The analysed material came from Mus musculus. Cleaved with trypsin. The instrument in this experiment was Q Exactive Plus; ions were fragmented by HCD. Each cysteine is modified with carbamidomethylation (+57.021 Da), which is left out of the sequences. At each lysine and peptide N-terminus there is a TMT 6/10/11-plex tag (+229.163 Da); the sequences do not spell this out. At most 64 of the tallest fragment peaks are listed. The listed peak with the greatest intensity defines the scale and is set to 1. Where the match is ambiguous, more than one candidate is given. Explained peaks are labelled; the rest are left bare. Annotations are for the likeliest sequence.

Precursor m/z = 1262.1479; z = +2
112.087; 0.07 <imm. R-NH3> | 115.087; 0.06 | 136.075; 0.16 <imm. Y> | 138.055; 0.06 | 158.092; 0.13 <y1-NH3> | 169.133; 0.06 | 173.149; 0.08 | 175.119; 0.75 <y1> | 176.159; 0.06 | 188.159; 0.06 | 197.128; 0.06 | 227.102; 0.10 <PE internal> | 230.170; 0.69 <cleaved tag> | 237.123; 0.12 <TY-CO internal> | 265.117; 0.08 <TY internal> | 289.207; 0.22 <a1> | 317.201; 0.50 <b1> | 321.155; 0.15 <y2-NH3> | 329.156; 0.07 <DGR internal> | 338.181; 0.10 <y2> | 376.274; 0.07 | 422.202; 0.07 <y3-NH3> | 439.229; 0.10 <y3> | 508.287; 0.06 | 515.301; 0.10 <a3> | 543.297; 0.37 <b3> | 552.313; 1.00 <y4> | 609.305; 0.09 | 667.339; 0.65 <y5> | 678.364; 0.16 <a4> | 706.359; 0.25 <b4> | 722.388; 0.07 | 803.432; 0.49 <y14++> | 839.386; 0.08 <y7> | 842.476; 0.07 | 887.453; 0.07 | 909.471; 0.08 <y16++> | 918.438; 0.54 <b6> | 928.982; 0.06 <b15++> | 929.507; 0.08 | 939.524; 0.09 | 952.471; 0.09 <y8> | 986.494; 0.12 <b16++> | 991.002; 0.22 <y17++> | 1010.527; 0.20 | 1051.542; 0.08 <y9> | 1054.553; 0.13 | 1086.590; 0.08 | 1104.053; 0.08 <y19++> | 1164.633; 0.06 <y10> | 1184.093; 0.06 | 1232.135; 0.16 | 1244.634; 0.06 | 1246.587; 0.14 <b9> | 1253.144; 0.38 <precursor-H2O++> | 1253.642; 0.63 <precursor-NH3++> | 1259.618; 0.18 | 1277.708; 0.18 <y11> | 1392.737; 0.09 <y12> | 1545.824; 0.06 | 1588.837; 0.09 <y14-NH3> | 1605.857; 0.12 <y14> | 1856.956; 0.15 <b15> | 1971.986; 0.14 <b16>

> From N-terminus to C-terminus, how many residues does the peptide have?
20 amino acid residues.

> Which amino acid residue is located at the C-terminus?
R, that is, arginine.

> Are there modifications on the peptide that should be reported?
Yes, report deamidation on N15.

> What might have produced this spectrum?
SPEYPDGRDIIVIGN[Deamidated]DITYR 0.99

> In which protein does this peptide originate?
Acetyl-CoA carboxylase 1 (Acaca, Q5SWU9), residues 1667 to 1686.

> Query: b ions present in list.
b1, b3, b4, b6, b9, b15 and b16.

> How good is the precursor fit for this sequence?
Since the calculated m/z is 1262.1501, the error works out to -1.7 ppm.

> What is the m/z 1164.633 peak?
What appears at m/z 1164.633 is y10, namely the last 10 residues (IVIGNDITYR), charge 1+.